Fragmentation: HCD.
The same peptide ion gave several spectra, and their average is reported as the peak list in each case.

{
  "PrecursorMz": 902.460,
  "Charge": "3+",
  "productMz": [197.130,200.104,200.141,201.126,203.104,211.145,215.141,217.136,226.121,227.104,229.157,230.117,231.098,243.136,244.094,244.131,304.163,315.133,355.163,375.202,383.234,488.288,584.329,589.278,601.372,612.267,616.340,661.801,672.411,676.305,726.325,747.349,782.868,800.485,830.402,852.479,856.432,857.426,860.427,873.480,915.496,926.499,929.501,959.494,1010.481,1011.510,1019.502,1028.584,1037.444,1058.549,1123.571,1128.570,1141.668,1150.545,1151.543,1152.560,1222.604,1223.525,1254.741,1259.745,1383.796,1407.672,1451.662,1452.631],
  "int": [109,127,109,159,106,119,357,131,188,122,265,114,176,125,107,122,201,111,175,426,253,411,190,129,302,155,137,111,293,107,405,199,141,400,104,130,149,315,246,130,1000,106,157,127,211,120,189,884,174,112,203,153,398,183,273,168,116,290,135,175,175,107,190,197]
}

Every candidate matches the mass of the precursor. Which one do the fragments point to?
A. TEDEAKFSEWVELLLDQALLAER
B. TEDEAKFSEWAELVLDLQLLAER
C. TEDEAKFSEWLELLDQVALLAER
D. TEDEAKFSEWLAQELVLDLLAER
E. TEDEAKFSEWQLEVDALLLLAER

A
b and y ions that find a matching peak: 18 for A, 8 for B, 9 for C, 9 for D and 9 for E.

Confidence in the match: almost certain
Labelled peaks: 915.496 (y8), 1028.584 (y9), 375.202 (y3), 488.288 (y4), 726.325 (b12(2+)), 1141.668 (y10), 215.141 (int EL-CO), 601.372 (y5), 672.411 (y6), 1223.525 (b10), 304.163 (y2), 1451.662 (b12), 231.098 (b2), 1383.796 (y12), 1037.444 (b9), 612.267 (b10(2+)), 782.868 (b13(2+)), 1254.741 (y11), 200.104 (int QA), 243.136 (int EL), 315.133 (int DQA), 661.801 (b11(2+)), 200.141 (int AK), 244.094 (int DQ), 203.104 (a2), 830.402 (b14-H2O(2+))